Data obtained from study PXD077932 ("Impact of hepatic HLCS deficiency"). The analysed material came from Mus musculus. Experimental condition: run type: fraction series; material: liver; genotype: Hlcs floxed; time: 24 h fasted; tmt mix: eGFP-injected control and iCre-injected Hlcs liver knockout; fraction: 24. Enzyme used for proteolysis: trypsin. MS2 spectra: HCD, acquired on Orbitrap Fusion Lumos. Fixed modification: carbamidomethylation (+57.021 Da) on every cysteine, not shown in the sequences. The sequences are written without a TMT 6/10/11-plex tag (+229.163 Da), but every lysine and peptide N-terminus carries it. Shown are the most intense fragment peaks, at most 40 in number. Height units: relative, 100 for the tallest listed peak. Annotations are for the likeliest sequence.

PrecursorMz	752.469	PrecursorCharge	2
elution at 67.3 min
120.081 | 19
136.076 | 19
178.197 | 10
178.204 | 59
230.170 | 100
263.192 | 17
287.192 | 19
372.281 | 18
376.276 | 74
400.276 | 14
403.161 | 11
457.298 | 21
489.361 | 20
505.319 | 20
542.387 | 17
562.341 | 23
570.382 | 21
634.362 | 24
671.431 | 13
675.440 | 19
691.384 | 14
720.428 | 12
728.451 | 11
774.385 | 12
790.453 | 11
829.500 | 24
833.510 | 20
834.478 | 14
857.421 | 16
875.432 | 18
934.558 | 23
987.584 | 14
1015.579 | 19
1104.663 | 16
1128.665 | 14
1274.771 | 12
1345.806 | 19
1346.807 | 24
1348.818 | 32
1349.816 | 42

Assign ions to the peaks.
230.170: cleaved tag | 376.276: y1 | 829.500: b7 | 934.558: y6 | 570.382: b4 | 457.298: b3 | 489.361: y2 | 833.510: y5 | 675.440: y3 | 287.192: b1 | 1015.579: b8 | 372.281: a2 | 542.387: a4 | 1104.663: y8 | 987.584: a8 | 400.276: b2 | 1128.665: b9 | 671.431: b5 | 728.451: b6

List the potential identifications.
GLGLTGTWLK
Confidence in the match: very high

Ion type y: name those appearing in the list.
y1, y2, y3, y5, y6 and y8.